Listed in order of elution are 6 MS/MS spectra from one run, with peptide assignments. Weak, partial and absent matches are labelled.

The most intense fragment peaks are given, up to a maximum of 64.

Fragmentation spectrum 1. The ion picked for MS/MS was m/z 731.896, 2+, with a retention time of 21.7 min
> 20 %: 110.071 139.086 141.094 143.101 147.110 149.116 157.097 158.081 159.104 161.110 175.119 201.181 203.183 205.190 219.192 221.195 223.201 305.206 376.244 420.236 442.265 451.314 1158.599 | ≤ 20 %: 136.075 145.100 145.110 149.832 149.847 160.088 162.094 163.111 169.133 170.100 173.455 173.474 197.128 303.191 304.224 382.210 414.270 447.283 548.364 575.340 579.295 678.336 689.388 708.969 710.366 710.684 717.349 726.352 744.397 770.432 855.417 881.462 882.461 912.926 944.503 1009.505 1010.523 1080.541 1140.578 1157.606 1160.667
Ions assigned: 451.314: y1 +K[iTRAQ8plex]; 376.244: b1 +[iTRAQ8plex]-A; 447.283: b2 +A; 575.340: b3 +Q; 689.388: b4 +N; 136.075: immonium Y
Ranking:
1) [iTRAQ8plex]-AAQNC[Carbamidomethyl]YK[iTRAQ8plex] - 0.45

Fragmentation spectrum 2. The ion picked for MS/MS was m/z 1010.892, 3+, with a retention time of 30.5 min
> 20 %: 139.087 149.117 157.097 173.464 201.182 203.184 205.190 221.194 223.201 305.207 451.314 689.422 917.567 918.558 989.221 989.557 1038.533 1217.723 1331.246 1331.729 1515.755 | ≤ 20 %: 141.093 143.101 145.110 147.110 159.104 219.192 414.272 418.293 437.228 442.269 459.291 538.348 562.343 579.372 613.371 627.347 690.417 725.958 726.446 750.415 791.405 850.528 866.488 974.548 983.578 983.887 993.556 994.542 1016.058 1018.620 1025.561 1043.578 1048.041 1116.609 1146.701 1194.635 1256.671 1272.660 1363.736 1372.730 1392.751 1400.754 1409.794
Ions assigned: 451.314: y1 +K[iTRAQ8plex]; 579.372: y2 +Q; 917.567: y5 +PLQ; 459.291: y5^2; 1018.620: y6 +T; 725.958: y7^2 +K[iTRAQ8plex]; 418.293: b1 +[iTRAQ8plex]-I; 689.422: b3 +RD; 562.343: y2-NH3; 989.557: y12-NH3^2; 1515.755: b11-CH4SO; 1048.041: b13-H2O^2; 989.221: p-CH4SO^3
Ranking:
1) [iTRAQ8plex]-IRDQM[Oxidation]AATEQDK[iTRAQ8plex]TPLQQK[iTRAQ8plex] selected as M+1 - 0.60
2) [iTRAQ8plex]-IRDQM[Oxidation]AATEQ[Deamidated]DK[iTRAQ8plex]TPLQQK[iTRAQ8plex] - 0.15
3) [iTRAQ8plex]-IRDQ[Deamidated]M[Oxidation]AATEQDK[iTRAQ8plex]TPLQQK[iTRAQ8plex] - 0.10
A deamidated peptide is hard to tell from a heavier isotope of the unmodified one.

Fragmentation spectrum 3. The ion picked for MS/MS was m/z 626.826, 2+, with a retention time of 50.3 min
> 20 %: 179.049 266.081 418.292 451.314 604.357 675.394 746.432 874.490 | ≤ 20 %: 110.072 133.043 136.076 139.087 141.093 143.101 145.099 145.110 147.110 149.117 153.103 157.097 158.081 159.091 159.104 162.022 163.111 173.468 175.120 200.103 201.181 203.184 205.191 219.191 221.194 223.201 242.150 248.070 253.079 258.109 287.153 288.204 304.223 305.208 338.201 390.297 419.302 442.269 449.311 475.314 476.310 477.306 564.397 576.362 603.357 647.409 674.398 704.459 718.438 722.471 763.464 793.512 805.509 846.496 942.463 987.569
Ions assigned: 179.049: y1 +C[Carbamidomethyl]; 266.081: y2 +S; 418.292: b1 +[iTRAQ8plex]-L; 475.314: b2 +G; 604.357: b3 +E; 675.394: b4 +A; 746.432: b5 +A; 874.490: b6 +Q; 987.569: b7 +L; 248.070: y2-H2O; 390.297: a1; 576.362: a3; 718.438: a5; 846.496: a6; 200.103: AQ internal; 242.150: QL internal; 258.109: GEA internal; 133.043: immonium C(cam)
Ranking:
1) [iTRAQ8plex]-LGEAAQLSC[Carbamidomethyl] - 0.99

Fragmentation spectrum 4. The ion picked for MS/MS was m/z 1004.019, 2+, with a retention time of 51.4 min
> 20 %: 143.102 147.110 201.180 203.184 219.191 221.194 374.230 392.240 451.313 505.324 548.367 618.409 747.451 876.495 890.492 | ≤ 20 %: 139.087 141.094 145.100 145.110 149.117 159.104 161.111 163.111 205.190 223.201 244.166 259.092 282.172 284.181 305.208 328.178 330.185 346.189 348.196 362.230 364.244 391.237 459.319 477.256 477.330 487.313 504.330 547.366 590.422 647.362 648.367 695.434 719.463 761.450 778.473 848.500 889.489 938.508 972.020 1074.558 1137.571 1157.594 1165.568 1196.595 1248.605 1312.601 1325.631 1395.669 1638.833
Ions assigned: 451.313: y1 +K[iTRAQ8plex]; 548.367: y2 +P; 695.434: y3 +F; 392.240: b1 +[iTRAQ8plex]-S; 505.324: b2 +I; 618.409: b3 +L; 747.451: b4 +E; 876.495: b5 +E; 1165.568: b7 +EC[Carbamidomethyl]; 1312.601: b8 +M[Oxidation]; 778.473: y4-CH4SO; 1325.631: y8-CH4SO; 487.313: b2-H2O; 1248.605: b8-CH4SO; 1395.669: b9-CH4SO; 364.244: a1; 477.330: a2; 590.422: a3; 848.500: a5; 1137.571: a7; 972.020: p-CH4SO^2; 259.092: EE internal
Ranking:
1) [iTRAQ8plex]-SILEEEC[Carbamidomethyl]M[Oxidation]FPK[iTRAQ8plex] - 0.99

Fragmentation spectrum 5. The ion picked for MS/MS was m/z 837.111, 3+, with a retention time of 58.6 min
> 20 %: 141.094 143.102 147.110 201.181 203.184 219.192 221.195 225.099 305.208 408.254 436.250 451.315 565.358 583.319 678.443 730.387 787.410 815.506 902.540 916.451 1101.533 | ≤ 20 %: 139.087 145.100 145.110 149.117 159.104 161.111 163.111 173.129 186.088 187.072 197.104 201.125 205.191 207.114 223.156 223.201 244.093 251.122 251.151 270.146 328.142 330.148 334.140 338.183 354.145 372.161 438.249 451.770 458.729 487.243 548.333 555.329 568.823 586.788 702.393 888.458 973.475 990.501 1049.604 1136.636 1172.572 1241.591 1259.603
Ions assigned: 451.315: y1 +K[iTRAQ8plex]; 565.358: y2 +N; 678.443: y3 +L; 815.506: y4 +H; 408.254: y4^2; 902.540: y5 +S; 451.770: y5^2; 1049.604: y6 +F; 1136.636: y7 +S; 568.823: y7^2; 436.250: b1 +[iTRAQ8plex]-M; 583.319: b2 +F; 730.387: b3 +F; 787.410: b4 +G; 916.451: b5 +E; 973.475: b6 +G; 1101.533: b7 +Q; 1172.572: b8 +A; 1259.603: b9 +S; 548.333: y2-NH3; 1241.591: b9-H2O; 555.329: a2; 702.393: a3; 888.458: a5; 173.129: SL-CO internal; 186.088: GQ internal; 187.072: GE internal; 197.104: SH-CO internal; 201.125: SL internal; 223.156: HL-CO internal; 225.099: SH internal; 244.093: GEG internal; 251.151: HL internal; 334.140: FGE internal; 338.183: SHL internal
Ranking:
1) [iTRAQ8plex]-MFFGEGQASLSFSHLNK[iTRAQ8plex] selected as M+1 - 0.99

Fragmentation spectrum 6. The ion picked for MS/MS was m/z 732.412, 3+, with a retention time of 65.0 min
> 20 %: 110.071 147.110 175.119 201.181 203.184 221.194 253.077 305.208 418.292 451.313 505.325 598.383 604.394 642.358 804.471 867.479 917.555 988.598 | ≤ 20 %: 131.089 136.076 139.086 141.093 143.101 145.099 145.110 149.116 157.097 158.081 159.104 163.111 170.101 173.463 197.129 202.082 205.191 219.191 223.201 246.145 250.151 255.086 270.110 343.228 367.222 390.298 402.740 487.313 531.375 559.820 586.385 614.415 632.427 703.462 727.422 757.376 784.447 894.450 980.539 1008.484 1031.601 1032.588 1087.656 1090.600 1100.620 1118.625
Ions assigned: 175.119: y1 +R; 642.358: y6; 757.376: y7 +D; 894.450: y8 +H; 1008.484: y9 +N; 418.292: b1 +[iTRAQ8plex]-L; 531.375: b2 +I; 632.427: b3 +T; 703.462: b4 +A; 988.598: b7 +IGD; 1087.656: b8 +V; 614.415: b3-H2O; 390.298: a1; 110.071: immonium H
Ranking:
1) [iTRAQ8plex]-LITAIGDVVNHDPVVGDR selected as M+1 - 0.99

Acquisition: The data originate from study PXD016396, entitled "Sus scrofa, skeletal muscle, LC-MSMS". Sample source (organism): Sus scrofa domesticus. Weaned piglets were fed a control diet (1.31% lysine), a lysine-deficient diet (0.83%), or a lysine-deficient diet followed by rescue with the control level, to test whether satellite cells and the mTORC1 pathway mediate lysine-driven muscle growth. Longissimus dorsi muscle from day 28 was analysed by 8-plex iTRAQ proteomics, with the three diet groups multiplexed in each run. Proteins were subjected to digestion with trypsin. Recorded with HCD fragmentation (instrument: Orbitrap Fusion).